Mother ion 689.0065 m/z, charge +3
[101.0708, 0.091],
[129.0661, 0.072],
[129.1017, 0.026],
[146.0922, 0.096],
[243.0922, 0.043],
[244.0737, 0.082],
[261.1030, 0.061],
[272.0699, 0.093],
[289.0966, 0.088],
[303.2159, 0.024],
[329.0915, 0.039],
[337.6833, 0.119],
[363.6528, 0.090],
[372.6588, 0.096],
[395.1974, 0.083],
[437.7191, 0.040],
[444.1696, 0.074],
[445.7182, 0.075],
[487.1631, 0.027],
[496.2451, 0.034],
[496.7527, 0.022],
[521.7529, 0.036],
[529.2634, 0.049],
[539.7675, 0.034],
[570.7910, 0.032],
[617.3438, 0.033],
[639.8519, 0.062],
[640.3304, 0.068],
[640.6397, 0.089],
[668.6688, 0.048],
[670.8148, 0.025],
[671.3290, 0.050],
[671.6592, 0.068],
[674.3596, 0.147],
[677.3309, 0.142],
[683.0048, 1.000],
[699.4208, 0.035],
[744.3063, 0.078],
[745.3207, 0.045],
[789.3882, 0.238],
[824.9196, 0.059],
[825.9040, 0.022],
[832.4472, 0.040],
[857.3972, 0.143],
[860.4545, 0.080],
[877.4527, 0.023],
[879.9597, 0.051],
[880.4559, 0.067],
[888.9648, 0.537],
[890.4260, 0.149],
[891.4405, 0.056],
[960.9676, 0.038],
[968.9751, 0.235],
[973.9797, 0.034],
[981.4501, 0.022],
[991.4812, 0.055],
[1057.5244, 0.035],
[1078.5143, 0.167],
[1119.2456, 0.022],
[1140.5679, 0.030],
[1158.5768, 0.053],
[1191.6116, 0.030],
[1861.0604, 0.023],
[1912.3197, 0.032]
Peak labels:
y2	303.2159
y5	617.3438
y6	674.3596
y6 2+	337.6833
y7	789.3882
y7 2+	395.1974
y8	890.4260
y8 2+	445.7182
y9	991.4812
y9 2+	496.2451
y10	1078.5143
y10 2+	539.7675
y11	1191.6116
y16 2+	860.4545
y17 2+	888.9648
y18 2+	968.9751
b2	289.0966
b8 2+	437.7191
y1-H2O	129.1017
y17-H2O 2+	879.9597
y17-NH3 2+	880.4559
b2-NH3	272.0699
b3-NH3	329.0915
b5-NH3	487.1631
b7-NH3	744.3063
b7-NH3 2+	372.6588
b8-NH3	857.3972
b10-NH3	1057.5244
b10-NH3 2+	529.2634
a1	101.0708
a2	261.1030
precursor-H2O 3+	683.0048
First choice: QC[Carbamidomethyl]GGTTRIISTTN[Deamidated]GGQERK, confident, 99%
Formula: C81H141N29O32S
Bonds covered: 11 of 18
Taxon: Homo sapiens
Observed mass: 2063.998 Da
Order not shown by the fragments: G4-I8, G15-E17, R18-K19

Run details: The sample originates from Homo sapiens. Cleaved with trypsin. Fragmentation method: HCD.